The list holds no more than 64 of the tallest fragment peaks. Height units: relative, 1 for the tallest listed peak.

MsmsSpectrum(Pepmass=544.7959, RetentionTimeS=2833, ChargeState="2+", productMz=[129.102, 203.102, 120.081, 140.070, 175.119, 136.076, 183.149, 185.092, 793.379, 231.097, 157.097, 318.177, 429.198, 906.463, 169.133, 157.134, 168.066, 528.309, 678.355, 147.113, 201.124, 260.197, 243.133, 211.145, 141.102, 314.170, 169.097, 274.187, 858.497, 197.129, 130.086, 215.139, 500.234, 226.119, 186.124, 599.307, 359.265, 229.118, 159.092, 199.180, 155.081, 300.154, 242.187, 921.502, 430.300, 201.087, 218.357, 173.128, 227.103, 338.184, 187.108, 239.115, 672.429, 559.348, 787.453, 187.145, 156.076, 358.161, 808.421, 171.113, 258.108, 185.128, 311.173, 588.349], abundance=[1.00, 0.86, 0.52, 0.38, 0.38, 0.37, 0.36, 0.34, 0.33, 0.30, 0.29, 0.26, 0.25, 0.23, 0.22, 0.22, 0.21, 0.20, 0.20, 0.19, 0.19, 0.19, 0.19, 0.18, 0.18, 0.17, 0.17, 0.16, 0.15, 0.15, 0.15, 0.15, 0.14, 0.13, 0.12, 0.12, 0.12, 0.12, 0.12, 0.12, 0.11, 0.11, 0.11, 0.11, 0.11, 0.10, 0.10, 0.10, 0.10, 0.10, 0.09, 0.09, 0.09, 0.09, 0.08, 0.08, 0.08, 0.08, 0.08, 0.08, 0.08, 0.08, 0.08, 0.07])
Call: TEADLEAVLK (99%)
PTMs: none
Calculated monoisotopic mass: 1087.5761 Da
Share of listed intensity explained: 28%
Cleavages seen: 8 of 9
Neutral mass: 1087.577 Da
Termini: one end was not made by the enzyme
Peak annotations:
129.102: y1-H2O
130.086: y1-NH3
147.113: y1
203.102: a2
231.097: b2
242.187: y2-H2O
260.197: y2
359.265: y3
430.300: y4
559.348: y5
672.429: y6
787.453: y7
858.497: y8

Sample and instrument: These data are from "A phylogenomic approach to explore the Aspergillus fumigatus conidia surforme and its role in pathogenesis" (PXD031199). Sample conditions: material: conidial surface peptides (trypsin shaving); medium: potato dextrose agar. Protein cleavage by trypsin. Instrument of acquisition: Q Exactive HF.